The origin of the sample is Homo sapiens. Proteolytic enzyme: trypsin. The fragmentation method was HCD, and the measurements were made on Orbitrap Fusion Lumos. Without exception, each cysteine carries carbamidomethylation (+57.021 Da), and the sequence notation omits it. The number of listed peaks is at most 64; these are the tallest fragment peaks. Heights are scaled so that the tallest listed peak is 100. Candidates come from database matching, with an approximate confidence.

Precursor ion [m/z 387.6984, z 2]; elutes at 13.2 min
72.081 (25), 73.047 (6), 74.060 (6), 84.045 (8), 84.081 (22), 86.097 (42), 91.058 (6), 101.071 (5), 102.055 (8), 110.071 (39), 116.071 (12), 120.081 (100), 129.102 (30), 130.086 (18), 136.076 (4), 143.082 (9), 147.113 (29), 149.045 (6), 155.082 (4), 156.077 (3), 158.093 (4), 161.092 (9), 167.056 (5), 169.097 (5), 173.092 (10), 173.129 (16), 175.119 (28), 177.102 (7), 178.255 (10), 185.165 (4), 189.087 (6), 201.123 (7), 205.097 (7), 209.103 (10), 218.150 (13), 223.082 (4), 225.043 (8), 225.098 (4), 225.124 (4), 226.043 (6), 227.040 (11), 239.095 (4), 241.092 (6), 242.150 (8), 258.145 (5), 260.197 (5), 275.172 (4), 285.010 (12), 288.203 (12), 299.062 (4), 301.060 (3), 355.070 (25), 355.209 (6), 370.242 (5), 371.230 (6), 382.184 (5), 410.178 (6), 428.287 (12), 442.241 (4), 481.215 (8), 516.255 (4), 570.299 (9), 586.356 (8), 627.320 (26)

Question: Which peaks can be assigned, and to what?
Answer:
  147.113 y1 +K
  218.150 y2 +A
  355.209 y3 +H
  442.241 y4 +S
  570.299 y6 +GA
  627.320 y7 +G
  205.097 b2 +FG
  129.102 y1-H2O
  130.086 y1-NH3
  201.123 y2-NH3
  177.102 a2
  84.081 imm. K-NH3
  110.071 imm. H
  120.081 imm. F

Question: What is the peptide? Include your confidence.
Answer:
- FGGASHAK - 99%

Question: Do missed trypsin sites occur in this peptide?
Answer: No missed cleavages.